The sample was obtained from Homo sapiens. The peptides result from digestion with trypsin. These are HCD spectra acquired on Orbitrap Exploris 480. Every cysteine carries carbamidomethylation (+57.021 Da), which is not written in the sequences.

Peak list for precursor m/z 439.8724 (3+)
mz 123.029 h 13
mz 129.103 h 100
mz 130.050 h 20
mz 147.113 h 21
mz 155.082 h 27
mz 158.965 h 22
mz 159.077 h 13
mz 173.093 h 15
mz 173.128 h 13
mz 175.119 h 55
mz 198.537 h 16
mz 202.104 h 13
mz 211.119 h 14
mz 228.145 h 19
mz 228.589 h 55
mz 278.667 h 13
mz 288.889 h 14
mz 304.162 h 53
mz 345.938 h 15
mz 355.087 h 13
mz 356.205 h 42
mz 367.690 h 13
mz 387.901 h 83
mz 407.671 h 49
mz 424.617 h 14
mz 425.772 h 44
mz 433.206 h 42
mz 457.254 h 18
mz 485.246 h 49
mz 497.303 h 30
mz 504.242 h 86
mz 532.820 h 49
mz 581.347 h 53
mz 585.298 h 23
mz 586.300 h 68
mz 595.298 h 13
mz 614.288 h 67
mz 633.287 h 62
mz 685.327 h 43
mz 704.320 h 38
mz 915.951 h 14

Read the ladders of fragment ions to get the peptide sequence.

Precursor record: m/z 439.8724 | charge 3+ | neutral mass 1316.595 Da.

Reading from the C-terminal end, the y series starts at water plus a proton (19.018):
y1 175.119: +156.101 = R
y2 304.162: +129.043 = E
y3 433.206: +129.044 = E
y4 504.242: +71.036 = A
y5 633.287: +129.045 = E
y6 704.320: +71.033 = A
Taking the last y ion from MH+ leaves 613.28 = a gap that this step does not resolve

In the b series, reading runs from the N-terminus and begins at a proton (1.007):
b2 228.145: +227.138 = maybe A + R, or L/I + N, or Q + V; order not shown
b3 356.205: +128.060 = Q
b4 485.246: +129.041 = E
b5 614.288: +129.042 = E
b6 685.327: +71.039 = A

Sequence with mass gaps: (227.138 Da)QEEAEAEER.

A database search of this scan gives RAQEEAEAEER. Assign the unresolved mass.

RA weighs 227.138, for the gap of 227.138.
Total: 1316.596 Da calculated, 1316.595 Da from the precursor.

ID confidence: 99%
Peak identities: 504.242 (y4) | 614.288 (b5) | 633.287 (y5) | 175.119 (y1) | 304.162 (y2) | 485.246 (b4) | 685.327 (b6) | 433.206 (y3) | 356.205 (b3) | 704.320 (y6) | 228.145 (b2) | 457.254 (a4) | 211.119 (b2-NH3)